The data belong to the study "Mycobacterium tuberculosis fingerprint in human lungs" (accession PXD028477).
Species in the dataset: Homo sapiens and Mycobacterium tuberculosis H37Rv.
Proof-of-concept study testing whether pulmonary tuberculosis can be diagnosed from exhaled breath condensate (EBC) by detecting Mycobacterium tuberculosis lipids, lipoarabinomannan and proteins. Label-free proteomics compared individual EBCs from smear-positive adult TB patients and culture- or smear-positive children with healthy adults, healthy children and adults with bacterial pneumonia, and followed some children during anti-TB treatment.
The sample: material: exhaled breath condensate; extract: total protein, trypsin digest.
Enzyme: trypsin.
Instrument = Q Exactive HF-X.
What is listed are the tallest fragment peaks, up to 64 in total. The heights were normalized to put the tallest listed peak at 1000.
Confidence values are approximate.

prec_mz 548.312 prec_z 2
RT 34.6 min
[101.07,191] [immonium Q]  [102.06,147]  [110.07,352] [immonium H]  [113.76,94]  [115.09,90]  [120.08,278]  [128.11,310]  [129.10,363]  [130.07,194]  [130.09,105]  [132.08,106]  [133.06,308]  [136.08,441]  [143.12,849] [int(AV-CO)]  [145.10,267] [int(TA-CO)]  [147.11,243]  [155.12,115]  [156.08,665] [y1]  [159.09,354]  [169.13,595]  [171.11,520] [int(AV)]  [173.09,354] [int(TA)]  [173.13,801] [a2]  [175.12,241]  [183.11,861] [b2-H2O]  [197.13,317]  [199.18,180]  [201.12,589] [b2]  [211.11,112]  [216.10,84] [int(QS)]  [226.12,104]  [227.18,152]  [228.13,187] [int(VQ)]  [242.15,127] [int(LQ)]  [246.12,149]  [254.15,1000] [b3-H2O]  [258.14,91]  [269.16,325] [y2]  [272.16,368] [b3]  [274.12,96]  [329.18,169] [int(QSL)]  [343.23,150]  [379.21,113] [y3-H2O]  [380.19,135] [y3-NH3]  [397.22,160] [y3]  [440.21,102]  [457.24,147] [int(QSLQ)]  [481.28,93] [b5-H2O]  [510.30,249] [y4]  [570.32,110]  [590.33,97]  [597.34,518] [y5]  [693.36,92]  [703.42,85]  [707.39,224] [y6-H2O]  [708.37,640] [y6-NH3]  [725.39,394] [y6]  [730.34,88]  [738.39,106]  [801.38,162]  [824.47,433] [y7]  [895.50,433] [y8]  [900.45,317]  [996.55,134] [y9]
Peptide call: VTAVQSLQLH
Confidence: almost certain
Not ruled out: none in contention
Chemical formula: C48H82N14O15
Calculated monoisotopic mass: 1094.6084 Da
Peptide ends: one end was not made by the enzyme
Stretches of unproven order: none